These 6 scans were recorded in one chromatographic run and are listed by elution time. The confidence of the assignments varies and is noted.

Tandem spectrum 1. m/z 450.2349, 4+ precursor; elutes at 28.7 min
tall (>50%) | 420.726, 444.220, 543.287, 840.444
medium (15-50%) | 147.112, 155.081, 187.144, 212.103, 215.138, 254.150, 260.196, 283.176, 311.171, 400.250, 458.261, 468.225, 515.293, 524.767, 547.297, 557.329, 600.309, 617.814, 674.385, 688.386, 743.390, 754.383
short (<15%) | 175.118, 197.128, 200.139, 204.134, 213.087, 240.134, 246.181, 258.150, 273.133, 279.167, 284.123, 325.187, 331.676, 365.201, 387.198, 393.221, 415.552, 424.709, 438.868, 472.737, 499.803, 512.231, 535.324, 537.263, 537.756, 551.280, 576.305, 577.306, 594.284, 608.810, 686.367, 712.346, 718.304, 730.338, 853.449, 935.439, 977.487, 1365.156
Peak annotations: 147.112: y(1), 212.103: int(GPG), 246.181: y(2), 254.150: int(VGP), 284.123: int(PGE), 311.171: int(GVGP), 331.676: y(5)^2+, 387.198: b(3), 424.709: y(7)^2+, 444.220: b(4), 515.293: a(5), 537.263: int(PGVPGE), 543.287: b(5), 551.280: y(10)^2+, 600.309: b(6), 754.383: b(8), 853.449: b(9)
Putative peptide: RTEGVGPGVPGEVE[+57.0215]MVK (prob. 30%) or RTEGVGPGVPGEVEM[+57.0215]VK (prob. 25%) or RTEGVGPGVPGE[+57.0215]VEMVK (prob. 15%)

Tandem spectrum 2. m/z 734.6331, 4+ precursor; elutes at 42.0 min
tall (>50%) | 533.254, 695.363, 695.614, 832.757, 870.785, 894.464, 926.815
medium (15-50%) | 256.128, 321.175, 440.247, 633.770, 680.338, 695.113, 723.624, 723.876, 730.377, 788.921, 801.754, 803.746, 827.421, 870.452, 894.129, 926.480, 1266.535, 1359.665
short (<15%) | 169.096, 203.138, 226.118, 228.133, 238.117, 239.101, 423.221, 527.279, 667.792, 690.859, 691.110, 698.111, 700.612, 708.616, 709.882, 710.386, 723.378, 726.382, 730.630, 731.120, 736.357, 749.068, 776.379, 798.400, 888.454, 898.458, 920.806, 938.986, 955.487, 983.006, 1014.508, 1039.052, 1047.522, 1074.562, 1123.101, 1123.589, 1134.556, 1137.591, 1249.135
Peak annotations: 169.096: int(PA), 226.118: int(PQ), 228.133: a(2), 238.117: b(2)-18, 256.128: b(2), 321.175: y(3), 440.247: b(4), 527.279: b(5), 533.254: y(5), 680.338: y(13)^2+, 695.113: y(26)^4+, 695.363: y(26)^4+ isotope, 695.614: y(26)^4+ 2nd isotope, 730.377: precursor-17^4+, 730.630: precursor-17^4+ isotope, 776.379: y(7), 788.921: b(14)^2+, 801.754: b(22)^3+, 803.746: y(22)^3+, 832.757: y(23)^3+, 870.452: y(24)^3+, 870.785: y(24)^3+ isotope, 894.129: y(25)^3+, 894.464: y(25)^3+ isotope, 926.480: y(26)^3+, 926.815: y(26)^3+ isotope, 1014.508: y(19)^2+, 1047.522: y(10), 1134.556: y(11), 1359.665: y(13)
Putative peptide: [+57.0215]-TPALSPQRPLTTQQPQSGTLKDPDSSK (prob. 35%)

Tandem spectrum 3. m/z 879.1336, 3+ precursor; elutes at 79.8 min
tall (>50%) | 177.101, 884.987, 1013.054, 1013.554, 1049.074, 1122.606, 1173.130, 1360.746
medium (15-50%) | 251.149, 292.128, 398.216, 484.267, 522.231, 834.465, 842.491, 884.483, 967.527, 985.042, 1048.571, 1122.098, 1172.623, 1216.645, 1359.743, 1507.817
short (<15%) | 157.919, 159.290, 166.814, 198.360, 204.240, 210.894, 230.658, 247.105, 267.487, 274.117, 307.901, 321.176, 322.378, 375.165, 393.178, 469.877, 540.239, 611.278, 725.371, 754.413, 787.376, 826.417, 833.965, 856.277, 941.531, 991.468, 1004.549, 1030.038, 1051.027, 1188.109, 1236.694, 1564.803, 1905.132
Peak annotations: 177.101: a(1), 274.117: b(2)-18, 292.128: b(2), 321.176: y(3), 375.165: b(3)-18, 393.178: b(3), 522.231: b(4)-18, 540.239: b(4), 611.278: b(5), 833.965: y(15)^2+, 834.465: y(15)^2+ isotope, 842.491: y(8), 884.483: y(16)^2+, 1004.549: y(19)-17^2+, 1013.054: y(19)^2+, 1013.554: y(19)^2+ isotope, 1048.571: y(20)^2+, 1051.027: b(19)^2+, 1122.098: y(21)^2+, 1122.606: y(21)^2+ isotope, 1172.623: y(22)^2+, 1236.694: y(11)
Putative peptide: [+57.0215]-FSTFAGSITGPLYTHRPPITISSK (prob. 40%)

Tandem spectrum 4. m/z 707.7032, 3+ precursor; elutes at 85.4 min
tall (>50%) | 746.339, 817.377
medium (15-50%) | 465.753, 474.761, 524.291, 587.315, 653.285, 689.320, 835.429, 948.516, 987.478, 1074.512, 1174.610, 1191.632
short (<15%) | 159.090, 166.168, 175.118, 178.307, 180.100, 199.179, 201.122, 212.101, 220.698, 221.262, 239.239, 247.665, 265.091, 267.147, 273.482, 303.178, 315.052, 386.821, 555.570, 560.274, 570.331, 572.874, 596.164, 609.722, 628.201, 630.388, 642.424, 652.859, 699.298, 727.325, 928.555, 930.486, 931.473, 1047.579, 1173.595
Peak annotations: 175.118: y(1), 212.101: b(2), 303.178: y(2), 560.274: y(4), 689.320: y(5), 746.339: y(6), 817.377: y(7), 835.429: b(9), 930.486: b(10)-18, 948.516: b(10), 987.478: y(9), 1047.579: b(11), 1074.512: y(10), 1173.595: y(11), 1191.632: b(13)
Putative peptide: [+57.0215]-GPPPSGIATLVSGIAGEEQQR (prob. 25%)

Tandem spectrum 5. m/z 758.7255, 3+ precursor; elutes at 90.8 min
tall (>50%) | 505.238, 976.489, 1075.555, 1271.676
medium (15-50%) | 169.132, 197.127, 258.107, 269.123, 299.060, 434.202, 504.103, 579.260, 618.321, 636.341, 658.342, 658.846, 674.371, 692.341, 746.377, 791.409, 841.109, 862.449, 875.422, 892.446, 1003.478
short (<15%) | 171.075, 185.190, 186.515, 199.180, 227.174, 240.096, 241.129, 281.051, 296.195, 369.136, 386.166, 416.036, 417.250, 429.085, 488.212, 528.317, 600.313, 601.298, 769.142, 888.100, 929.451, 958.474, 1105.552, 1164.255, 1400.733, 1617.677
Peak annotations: 169.132: int(PV-28), 197.127: int(PV), 240.096: int(QE-18), 258.107: int(QE), 269.123: b(3)-18, 296.195: int(PVV), 386.166: int(QEQ), 434.202: b(4), 505.238: b(5), 579.260: y(5), 600.313: b(6)-18, 618.321: b(6), 636.341: y(12)^2+, 692.341: y(6), 746.377: b(7), 791.409: y(7), 862.449: y(8), 875.422: b(8), 958.474: y(9)-18, 976.489: y(9), 1003.478: b(9), 1075.555: y(10), 1271.676: y(12)
Putative peptide: [+57.0215]-ASAFALQEQPVVNAVIDDTTK (prob. 60%)

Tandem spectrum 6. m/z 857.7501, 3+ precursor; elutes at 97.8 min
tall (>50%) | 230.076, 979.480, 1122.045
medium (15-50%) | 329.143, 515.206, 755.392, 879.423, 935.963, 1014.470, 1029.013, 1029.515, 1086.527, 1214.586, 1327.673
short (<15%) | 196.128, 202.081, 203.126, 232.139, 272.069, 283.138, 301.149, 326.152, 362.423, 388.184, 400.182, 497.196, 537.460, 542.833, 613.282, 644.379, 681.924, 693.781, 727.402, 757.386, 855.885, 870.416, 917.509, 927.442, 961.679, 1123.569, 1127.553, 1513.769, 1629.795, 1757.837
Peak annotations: 202.081: a(2), 230.076: b(2), 232.139: y(2), 301.149: a(3), 329.143: b(3), 400.182: b(4), 497.196: b(5)-18, 515.206: b(5), 755.392: y(6), 757.386: y(14)^2+, 870.416: y(7), 879.423: y(16)^2+, 927.442: y(8), 935.963: y(17)^2+, 979.480: y(18)^2+, 1014.470: y(9), 1029.013: y(19)^2+, 1029.515: y(19)^2+ isotope, 1086.527: y(20)^2+, 1122.045: y(21)^2+, 1127.553: y(10), 1214.586: y(11), 1327.673: y(12), 1513.769: y(14), 1757.837: y(16)
Putative peptide: [+57.0215]-DGVADVSIEDSVISLSGDHC[+57.0215]IIGR (prob. 70%)

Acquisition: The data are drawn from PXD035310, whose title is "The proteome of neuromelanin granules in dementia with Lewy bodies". Sample species: Homo sapiens. Exploratory study of the proteome of neuromelanin granules and the surrounding substantia nigra tissue, isolated by laser microdissection from post-mortem brains of dementia with Lewy bodies cases and healthy controls. Global label-free data-dependent proteomics was validated by targeted parallel reaction monitoring. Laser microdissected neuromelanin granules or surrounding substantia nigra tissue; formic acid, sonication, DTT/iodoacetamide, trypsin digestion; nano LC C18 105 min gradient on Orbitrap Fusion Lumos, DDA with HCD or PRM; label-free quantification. Protein digestion was performed with trypsin. Precursors were fragmented using HCD; instrument: Orbitrap Fusion Lumos.